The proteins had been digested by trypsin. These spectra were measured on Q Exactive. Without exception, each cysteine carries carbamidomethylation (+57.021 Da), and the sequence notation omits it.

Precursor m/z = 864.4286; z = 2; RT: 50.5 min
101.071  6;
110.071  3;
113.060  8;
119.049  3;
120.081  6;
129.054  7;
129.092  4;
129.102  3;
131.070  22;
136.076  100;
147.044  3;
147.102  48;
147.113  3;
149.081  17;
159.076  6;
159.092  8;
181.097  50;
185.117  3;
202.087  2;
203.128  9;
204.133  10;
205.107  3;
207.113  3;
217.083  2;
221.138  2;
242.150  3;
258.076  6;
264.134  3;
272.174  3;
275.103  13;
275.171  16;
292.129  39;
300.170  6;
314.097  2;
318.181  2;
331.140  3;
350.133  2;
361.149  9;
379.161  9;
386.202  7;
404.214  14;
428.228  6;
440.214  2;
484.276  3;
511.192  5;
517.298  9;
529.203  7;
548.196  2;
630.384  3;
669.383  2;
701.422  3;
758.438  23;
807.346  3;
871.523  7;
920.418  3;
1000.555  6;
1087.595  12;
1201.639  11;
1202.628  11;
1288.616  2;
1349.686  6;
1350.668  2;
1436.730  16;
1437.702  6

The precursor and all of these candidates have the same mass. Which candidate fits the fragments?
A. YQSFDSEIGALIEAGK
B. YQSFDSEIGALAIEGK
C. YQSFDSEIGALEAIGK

A (YQSFDSEIGALIEAGK). The matched b and y ions number 16 for A, 14 for B and 14 for C.

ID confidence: 99%
Peaks accounted for: 101.071 immonium Q | 120.081 immonium F | 129.102 y1-H2O | 136.076 immonium Y | 147.113 y1 | 204.133 y2 | 217.083 int(SE) | 242.150 int(IGA) | 264.134 a2 | 275.103 b2-NH3 | 275.171 y3 | 292.129 b2 | 350.133 int(SFD) | 361.149 b3-H2O | 379.161 b3 | 386.202 y4-H2O | 404.214 y4 | 517.298 y5 | 630.384 y6 | 701.422 y7 | 758.438 y8 | 871.523 y9 | 1000.555 y10 | 1087.595 y11 | 1202.628 y12 | 1349.686 y13 | 1436.730 y14